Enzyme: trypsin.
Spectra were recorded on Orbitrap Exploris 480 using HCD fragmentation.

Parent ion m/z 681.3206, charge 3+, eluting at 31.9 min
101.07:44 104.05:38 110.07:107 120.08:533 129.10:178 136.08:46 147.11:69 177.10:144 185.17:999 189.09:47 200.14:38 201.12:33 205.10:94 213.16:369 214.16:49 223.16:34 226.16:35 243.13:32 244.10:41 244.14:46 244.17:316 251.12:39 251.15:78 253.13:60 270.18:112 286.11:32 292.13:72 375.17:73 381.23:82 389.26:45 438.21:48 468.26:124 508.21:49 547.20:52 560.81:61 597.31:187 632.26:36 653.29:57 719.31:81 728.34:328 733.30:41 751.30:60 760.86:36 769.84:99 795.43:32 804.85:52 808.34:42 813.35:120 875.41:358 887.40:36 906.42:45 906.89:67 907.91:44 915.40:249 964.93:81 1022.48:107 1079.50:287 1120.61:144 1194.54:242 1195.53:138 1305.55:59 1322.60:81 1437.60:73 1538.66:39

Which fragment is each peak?
m/z 147.11: y1
m/z 244.17: y2
m/z 381.23: y3
m/z 468.26: y4
m/z 597.31: y5
m/z 728.34: y6
m/z 875.41: y7
m/z 438.21: y7++
m/z 1022.48: y8
m/z 1079.50: y9
m/z 1194.54: y10
m/z 1322.60: y11
m/z 1437.60: y12
m/z 719.31: y12++
m/z 1538.66: y13
m/z 769.84: y13++
m/z 813.35: y14++
m/z 915.40: y16++
m/z 964.93: y17++
m/z 213.16: b2
m/z 270.18: b3
m/z 129.10: y1-H2O
m/z 226.16: y2-H2O
m/z 1305.55: y11-NH3
m/z 653.29: y11-NH3++
m/z 804.85: y14-NH3++
m/z 906.89: y16-NH3++
m/z 185.17: a2
m/z 177.10: internal GF-CO
m/z 189.09: internal ST
m/z 205.10: internal GF
m/z 244.10: internal DQ
m/z 292.13: internal GFS
m/z 101.07: imm. Q
m/z 104.05: imm. M
m/z 110.07: imm. H
m/z 120.08: imm. F

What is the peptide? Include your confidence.
IVGFSTDQDGFFMESHPK
Conf.: 99%

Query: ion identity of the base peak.
The m/z 185.17 peak is a2, meaning the first 2 residues (IV), charge 1+, minus CO.

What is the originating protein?
Heterodisulfide reductase subunit A (SAMN02745219_00919, A0A1M6DHM5, Desulfofundulus thermosubterraneus), residues 308 to 325.